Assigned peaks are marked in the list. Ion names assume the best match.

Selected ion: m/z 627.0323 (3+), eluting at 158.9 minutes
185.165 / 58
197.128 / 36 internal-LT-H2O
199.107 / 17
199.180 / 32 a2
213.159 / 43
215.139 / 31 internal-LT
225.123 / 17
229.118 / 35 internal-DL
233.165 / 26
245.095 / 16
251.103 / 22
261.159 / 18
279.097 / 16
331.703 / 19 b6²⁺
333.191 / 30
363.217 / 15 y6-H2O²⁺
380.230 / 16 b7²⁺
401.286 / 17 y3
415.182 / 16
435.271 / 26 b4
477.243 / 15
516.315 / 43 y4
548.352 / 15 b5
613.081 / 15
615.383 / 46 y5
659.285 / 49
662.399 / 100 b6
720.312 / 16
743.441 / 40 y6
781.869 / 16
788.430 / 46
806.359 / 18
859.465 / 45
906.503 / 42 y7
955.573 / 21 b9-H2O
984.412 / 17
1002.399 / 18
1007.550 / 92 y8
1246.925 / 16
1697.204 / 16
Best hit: IIAHINPLTYQVDLLR (prob. 99%)
Mods: none
Formula: C87H143N23O23
Calculated monoisotopic mass: 1878.0727 Da
Intensity explained: 53%
Cleavages seen: 10 of 15
Residues whose order the peaks leave open: I1-H4, L14-R16

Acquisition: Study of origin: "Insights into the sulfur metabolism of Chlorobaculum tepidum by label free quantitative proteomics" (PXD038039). The sample was sourced from Chlorobaculum tepidum TLS. Digestion protease: trypsin. Fragmentation = HCD.